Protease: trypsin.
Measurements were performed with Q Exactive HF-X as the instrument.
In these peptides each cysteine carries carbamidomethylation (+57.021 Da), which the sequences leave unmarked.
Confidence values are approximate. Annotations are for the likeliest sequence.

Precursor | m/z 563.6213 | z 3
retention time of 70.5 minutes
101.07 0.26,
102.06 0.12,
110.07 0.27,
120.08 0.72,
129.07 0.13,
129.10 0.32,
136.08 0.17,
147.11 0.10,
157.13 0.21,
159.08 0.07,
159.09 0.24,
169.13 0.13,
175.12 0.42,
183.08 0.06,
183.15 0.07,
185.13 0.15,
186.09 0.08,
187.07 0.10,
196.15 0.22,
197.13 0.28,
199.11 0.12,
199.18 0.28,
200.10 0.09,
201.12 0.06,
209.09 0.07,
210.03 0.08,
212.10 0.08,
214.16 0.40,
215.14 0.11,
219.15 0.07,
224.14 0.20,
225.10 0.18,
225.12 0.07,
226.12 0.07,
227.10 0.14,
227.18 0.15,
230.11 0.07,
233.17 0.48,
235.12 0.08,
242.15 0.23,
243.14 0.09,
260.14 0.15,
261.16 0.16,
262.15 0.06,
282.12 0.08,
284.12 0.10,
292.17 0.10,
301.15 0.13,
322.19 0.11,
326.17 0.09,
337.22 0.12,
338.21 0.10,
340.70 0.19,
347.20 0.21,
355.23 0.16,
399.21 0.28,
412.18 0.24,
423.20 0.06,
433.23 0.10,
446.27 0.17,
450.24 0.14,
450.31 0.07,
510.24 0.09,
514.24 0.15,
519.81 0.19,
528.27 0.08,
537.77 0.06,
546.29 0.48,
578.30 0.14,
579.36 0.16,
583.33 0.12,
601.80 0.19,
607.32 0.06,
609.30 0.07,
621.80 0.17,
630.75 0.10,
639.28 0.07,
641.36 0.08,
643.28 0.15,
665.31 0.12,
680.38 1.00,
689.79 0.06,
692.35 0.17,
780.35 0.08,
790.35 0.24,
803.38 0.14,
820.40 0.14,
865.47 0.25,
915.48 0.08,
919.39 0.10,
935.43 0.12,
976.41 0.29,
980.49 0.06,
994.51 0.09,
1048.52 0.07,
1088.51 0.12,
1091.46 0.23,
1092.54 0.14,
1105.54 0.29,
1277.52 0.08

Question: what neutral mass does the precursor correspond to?
Computed: 1687.842 Da. Method: (m/z − 1.00728) × 3.

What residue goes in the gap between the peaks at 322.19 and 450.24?
The distance between the peaks is 128.05, which fits the residue mass of glutamine (Q), 128.06.

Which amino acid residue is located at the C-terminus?
Arginine, R.

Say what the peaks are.
175.12 is y1 +R, 322.19 is y2 +F, 450.24 is y3 +Q, 578.30 is y4 +Q, 692.35 is y5 +N, 820.40 is y6 +Q, 935.43 is y7 +D, 1048.52 is y8 +L, 1105.54 is y9 +G, 621.80 is y10++ +H, 665.31 is y11++ +S, 261.16 is b2 +LF, 803.38 is y6-NH3, 1088.51 is y9-NH3, 980.49 is b9-NH3, 233.17 is a2, 282.12 is internal SHG, 423.20 is internal HGLD, 101.07 is Imm-Q, 110.07 is Imm-H, 120.08 is Imm-F

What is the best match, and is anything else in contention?
- LFVSHGLDQNQQFR (0.99)
Further peaks fit a co-eluting peptide: QLLIEPEGQPHVATR (3+, m/z 563.31): 242.15 is b2, 347.20 is y3, 355.23 is b3, 446.27 is y4, 583.33 is y5, 680.38 is y6, 994.51 is y9